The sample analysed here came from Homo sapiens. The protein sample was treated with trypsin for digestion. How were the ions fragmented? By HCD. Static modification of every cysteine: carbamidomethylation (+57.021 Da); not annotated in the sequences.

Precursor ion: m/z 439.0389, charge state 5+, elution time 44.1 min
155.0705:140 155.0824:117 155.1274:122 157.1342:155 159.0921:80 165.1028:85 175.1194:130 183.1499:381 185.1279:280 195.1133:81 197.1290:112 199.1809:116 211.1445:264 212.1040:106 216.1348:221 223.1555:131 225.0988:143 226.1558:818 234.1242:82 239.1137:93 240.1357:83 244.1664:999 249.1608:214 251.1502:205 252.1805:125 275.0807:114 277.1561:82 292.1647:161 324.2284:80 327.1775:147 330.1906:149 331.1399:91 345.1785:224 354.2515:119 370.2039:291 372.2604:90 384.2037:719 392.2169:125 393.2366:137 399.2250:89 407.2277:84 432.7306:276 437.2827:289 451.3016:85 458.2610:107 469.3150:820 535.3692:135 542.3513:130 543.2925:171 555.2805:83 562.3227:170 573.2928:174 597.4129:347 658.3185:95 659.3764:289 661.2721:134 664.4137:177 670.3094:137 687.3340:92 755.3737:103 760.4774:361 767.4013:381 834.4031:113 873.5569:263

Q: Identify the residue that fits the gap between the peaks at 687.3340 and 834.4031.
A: The gap equals 147.0691 and corresponds to phenylalanine (F), which has a residue mass of 147.0684.

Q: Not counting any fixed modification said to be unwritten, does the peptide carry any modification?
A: No reportable modification.

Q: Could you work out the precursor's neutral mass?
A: 2190.158 Da, i.e. (m/z − 1.00728) × 5.

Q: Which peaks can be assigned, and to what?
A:
y2 +PK	244.1664
y3 +K	372.2604
y4 +P	469.3150
y5 +K	597.4129
y6 +Y	760.4774
y7 +I	873.5569
y7++	437.2827
y9++ +PI	542.3513
y15^5	370.2039
b2 +SK	216.1348
b3 +E	345.1785
b4 +L	458.2610
b5 +D	573.2928
b6 +N	687.3340
b7 +F	834.4031
y2-H2O	226.1558
y3-H2O	354.2515
y4-H2O	451.3016
b5-H2O	555.2805
b6-NH3	670.3094
internal-PII	324.2284

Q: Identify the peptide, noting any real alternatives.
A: SKELDNFCNPIIYKPKPK (99%)